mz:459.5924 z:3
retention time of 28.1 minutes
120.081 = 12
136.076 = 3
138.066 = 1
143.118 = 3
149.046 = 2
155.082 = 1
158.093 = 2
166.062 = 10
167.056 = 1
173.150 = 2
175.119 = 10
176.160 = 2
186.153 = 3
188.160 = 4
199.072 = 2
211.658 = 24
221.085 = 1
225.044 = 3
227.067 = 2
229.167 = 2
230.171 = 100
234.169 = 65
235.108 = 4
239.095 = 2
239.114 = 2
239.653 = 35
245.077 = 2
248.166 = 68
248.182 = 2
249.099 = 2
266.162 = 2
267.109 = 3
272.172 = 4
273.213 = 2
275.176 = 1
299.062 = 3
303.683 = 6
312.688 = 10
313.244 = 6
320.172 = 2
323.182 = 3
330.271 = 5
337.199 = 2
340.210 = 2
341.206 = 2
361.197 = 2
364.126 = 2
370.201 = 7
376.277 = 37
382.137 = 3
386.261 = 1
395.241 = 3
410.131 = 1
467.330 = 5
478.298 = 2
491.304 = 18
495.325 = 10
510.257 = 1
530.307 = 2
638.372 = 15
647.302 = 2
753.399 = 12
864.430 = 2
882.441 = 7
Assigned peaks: intact tag (230.171) | b2 2+ (248.166) | y1 (376.277) | b2-NH3 2+ (239.653) | y2 (491.304) | y3 (638.372) | F immonium (120.081) | y4 (753.399) | b3 2+ (312.688) | b2 (495.325) | y5 (882.441) | b4 2+ (370.201) | b3-H2O 2+ (303.683) | a1 (330.271) | a2 (467.330) | int. HE (267.109) | int. HED (382.137) | int. HE-CO (239.114) | y5-H2O (864.430) | int. ED-H2O (227.067) | int. HED-H2O (364.126) | b2-NH3 (478.298) | int. ED (245.077) | int. HE-H2O (249.099) | b4-H2O 2+ (361.197) | y6 2+ (510.257)
First choice: (+229.16)-KHEDFDK(+229.16) (0.50) or K(+229.16)HEDFDK(+229.16) (0.45)
The site of the modification is ambiguous.
Measured neutral mass: 1375.755 Da

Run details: The material is from Mus musculus. Recorded for this sample: material: spinal cord, Triton X-100 insoluble fraction; extract: 0.5% Triton X-100 insoluble fraction. Peptides were generated by digestion with trypsin. The instrument used was Orbitrap Fusion Lumos.